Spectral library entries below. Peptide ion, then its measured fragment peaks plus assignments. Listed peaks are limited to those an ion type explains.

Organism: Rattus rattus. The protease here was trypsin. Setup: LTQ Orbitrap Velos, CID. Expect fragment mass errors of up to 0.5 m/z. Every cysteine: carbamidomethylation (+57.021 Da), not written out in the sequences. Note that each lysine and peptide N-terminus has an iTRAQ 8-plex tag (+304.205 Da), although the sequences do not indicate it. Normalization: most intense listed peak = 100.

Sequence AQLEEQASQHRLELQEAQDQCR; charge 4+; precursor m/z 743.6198
376.37 29 b(1)
463.27 56 y(3)
504.34 75 b(2)
505.36 19 b(2) isotope
537.95 26 b(7) 2+
578.24 45 y(4)
604.58 29 y(14) 3+
609.23 41 b(13) 3+
617.43 50 b(3)
706.36 67 y(5)
707.45 20 y(5) isotope
746.53 54 b(4)
756.43 32 b(17) 3+
777.45 86 y(6)
778.49 32 y(6) isotope
837.49 43 b(19) 3+
842.21 53 y(13) 2+
875.57 51 b(5)
888.45 18 y(7)-H2O
906.38 78 y(7)
907.42 33 y(7) isotope
913.25 37 b(13) 2+
949.74 100 y(15) 2+
969.38 20 b(14) 2+
985.31 83 y(16) 2+
1017.49 18 y(8)-NH3
1033.78 23 b(15) 2+
1034.53 21 y(8)
1049.29 28 y(17) 2+
1113.77 21 y(18) 2+
Estimated probability: 0.99

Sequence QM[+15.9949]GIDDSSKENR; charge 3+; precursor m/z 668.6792
289.29 18 y(2)
433.40 25 b(1)
512.96 100 y(6) 2+
570.46 60 y(7) 2+
713.18 14 y(10) 2+
850.66 33 y(4)
851.65 8 y(4) isotope
858.74 15 b(10) 2+
865.56 15 b(5)
980.59 22 b(6)
Estimated probability: 0.98